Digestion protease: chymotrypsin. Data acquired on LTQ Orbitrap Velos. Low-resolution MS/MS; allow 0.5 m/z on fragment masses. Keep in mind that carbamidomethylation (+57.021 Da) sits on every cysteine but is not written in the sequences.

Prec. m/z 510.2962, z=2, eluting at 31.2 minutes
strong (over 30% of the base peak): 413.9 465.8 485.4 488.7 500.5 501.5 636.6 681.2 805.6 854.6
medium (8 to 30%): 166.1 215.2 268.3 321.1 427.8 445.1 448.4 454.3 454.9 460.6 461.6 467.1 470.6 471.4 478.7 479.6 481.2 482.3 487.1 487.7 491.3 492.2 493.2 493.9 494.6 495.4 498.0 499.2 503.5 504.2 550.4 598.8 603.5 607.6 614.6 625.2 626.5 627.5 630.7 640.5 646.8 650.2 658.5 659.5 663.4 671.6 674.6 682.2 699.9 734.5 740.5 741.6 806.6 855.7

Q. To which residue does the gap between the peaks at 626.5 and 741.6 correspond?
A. The separation is 115.1, consistent with aspartate (D) at residue mass 115.0.

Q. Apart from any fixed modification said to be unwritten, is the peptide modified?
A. No modifications to list.

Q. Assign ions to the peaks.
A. 166.1 [y1] | 215.2 [b2] | 268.3 [b3-18] | 501.5 [precursor-18(2+)] | 550.4 [y4] | 626.5 [b6] | 663.4 [y5] | 734.5 [y6] | 741.6 [b7] | 805.6 [y7] | 806.6 [y7 13C] | 854.6 [b8] | 855.7 [b8 13C]

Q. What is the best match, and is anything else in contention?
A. ITAALRDLF 99%

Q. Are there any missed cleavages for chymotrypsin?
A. The count is 2, after L5 and L8.

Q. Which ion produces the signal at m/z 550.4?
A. The peak at m/z 550.4 is assigned to y4, which represents the last 4 residues (RDLF), charge 1+.

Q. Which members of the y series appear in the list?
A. y1, y4, y5, y6 and y7.

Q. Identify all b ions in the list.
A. b2, b6, b7 and b8.